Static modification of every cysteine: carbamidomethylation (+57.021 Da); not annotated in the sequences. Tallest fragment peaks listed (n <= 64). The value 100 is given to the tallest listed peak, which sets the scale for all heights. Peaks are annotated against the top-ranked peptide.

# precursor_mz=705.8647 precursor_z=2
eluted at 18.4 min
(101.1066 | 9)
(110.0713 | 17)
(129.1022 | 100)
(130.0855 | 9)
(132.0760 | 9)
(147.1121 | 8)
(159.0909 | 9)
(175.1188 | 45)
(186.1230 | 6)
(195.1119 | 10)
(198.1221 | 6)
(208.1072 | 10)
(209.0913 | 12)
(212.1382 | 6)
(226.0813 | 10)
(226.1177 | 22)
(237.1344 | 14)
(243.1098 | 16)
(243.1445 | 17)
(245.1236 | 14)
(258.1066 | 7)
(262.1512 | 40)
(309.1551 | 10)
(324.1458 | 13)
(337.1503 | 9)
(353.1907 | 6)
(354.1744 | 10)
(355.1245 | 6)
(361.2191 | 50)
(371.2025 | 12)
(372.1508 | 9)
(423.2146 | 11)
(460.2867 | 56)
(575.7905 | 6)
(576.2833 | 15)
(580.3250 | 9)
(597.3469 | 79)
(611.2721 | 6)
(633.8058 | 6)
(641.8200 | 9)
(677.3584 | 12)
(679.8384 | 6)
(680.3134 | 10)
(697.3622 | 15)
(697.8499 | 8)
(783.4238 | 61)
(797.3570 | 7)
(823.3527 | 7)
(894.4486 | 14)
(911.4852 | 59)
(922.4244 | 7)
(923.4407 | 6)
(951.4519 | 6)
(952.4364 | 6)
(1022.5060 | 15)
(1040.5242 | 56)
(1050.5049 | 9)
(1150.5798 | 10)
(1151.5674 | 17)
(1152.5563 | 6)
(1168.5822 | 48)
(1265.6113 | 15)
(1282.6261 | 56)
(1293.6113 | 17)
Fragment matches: y1 = 175.1188, y2 = 262.1512, y3 = 361.2191, y4 = 460.2867, y5 = 597.3469, y6 = 783.4238, y7 = 911.4852, y8 = 1040.5242, y9 = 1168.5822, y10 = 1282.6261, y10^2 = 641.8200, b2 = 243.1445, b3 = 371.2025, b8 = 1050.5049, y2-17 = 245.1236, y5-17 = 580.3250, y7-17 = 894.4486, y8-18 = 1022.5060, y9-18 = 1150.5798, y9-17 = 1151.5674, y9-18^2 = 575.7905, y9-17^2 = 576.2833, b2-17 = 226.1177, b3-18 = 353.1907, b3-17 = 354.1744, b5-17 = 611.2721, b6-17 = 797.3570, a1 = 101.1066, int. HV = 237.1344, int. NQ = 243.1098, int. QE = 258.1066, int. WH = 324.1458, int. NQE = 372.1508, int. WHV = 423.2146, imm H = 110.0713, imm W = 159.0909
Call: KNQEQWHVVSR [almost certain]
Modified residues: none | Formula: C61H95N21O18 | Precursor mass error: -1.1 ppm | Intensity explained: 72% | Backbone bonds with an ion: 10 of 10 | Observed mass: 1409.715 Da | Order not shown by the fragments: none

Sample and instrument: Recorded for this sample: run type: standard. The spectra were recorded with HCD fragmentation. No biological sample was used; the peptides were synthesised.